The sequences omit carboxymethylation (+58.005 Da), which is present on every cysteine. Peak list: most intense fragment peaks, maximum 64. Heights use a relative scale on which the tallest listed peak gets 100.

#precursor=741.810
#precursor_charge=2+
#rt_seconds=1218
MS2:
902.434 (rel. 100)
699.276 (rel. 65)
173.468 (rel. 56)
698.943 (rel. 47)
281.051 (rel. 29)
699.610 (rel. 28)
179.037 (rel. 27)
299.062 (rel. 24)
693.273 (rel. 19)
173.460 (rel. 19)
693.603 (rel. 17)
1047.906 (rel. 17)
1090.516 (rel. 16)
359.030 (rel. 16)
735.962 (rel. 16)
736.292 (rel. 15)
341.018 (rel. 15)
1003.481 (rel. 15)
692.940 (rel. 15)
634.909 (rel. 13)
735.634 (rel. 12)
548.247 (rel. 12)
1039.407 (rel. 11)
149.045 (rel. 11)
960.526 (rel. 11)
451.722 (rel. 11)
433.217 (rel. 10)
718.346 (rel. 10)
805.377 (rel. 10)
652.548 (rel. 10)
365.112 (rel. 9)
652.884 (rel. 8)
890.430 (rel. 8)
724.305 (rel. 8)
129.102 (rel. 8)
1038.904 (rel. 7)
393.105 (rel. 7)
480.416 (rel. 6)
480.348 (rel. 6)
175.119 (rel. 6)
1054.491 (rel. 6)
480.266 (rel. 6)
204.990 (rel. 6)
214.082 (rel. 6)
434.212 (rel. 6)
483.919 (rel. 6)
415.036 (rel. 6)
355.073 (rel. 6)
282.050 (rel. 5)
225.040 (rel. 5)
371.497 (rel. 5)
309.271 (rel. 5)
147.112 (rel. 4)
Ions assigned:
  175.12 y1+
  214.08 b3-H2O+
  365.11 a4+
  393.11 b4+
  433.22 y5+
  451.72 y10++
  548.25 y6+
  718.35 y8+
  805.38 y9+
  902.43 y10+
  1003.48 y11+
  1090.52 y12+
What it could be:
#1 SSGCSTPSGIDGGSGR, probability 99%
PTMs: only the fixed ones
Chemical formula: C55H91N19O27S
Theoretical neutral mass: 1481.6052 Da
Share of listed intensity explained: 26%
Bonds covered: 8 of 15

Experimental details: The sample material stems from Sus scrofa. Protease: trypsin. Recorded on Orbitrap Fusion.